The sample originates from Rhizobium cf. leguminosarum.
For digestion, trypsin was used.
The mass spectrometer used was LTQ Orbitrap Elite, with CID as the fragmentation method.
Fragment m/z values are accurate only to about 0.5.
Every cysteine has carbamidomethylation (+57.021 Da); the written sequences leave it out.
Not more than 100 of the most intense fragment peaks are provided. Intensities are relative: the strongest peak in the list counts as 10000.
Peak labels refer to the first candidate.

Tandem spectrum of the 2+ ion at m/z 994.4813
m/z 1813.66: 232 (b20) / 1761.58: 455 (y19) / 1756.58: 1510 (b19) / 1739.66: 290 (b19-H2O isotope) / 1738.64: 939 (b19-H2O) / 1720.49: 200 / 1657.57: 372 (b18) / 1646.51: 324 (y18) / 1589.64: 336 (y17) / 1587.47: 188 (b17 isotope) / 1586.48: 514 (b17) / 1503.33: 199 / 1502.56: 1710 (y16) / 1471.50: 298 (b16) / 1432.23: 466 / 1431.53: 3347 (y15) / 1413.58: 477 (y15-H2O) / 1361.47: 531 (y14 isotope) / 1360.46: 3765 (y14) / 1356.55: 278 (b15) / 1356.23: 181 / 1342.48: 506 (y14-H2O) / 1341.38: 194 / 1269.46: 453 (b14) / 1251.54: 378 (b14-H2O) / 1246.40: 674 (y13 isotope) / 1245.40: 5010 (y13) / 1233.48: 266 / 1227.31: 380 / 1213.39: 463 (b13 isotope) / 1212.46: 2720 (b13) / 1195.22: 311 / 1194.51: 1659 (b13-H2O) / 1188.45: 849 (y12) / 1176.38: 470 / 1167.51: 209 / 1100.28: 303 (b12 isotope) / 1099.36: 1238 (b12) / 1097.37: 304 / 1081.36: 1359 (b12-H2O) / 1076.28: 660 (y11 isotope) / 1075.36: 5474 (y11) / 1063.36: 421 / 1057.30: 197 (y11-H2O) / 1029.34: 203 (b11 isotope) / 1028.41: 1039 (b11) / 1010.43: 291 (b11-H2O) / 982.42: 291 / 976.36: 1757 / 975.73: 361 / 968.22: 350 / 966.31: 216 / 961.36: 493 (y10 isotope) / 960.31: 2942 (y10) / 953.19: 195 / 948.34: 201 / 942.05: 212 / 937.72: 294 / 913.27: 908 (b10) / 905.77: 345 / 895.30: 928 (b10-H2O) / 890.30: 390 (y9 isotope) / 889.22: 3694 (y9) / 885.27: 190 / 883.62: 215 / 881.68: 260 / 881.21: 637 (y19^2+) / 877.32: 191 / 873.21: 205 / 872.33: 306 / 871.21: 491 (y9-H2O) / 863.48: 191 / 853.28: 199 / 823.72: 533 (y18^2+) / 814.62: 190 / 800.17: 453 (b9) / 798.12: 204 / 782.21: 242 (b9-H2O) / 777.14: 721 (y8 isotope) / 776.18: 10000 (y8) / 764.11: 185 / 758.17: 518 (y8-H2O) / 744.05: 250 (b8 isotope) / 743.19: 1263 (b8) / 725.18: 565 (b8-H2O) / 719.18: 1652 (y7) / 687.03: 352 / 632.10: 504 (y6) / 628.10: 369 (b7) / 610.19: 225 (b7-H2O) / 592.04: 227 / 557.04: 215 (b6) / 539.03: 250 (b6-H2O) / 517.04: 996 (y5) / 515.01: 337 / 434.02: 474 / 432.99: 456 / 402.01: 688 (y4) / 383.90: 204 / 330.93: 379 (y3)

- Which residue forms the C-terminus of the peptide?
  It is arginine (R).

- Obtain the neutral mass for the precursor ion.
  Mass (neutral) 1986.948 Da, computed as (m/z − 1.00728) × 2.

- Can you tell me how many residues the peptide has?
  Length: 21 residues.

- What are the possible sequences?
  LLDGSAADGLDALGSDDAVGR - confident

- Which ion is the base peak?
  m/z 776.18 is labelled y8, which refers to the last 8 residues (GSDDAVGR), charge 1+.

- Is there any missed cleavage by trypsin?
  No.

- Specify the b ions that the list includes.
  b6, b7, b8, b9, b10, b11, b12, b13, b14, b15, b16, b17, b18, b19 and b20.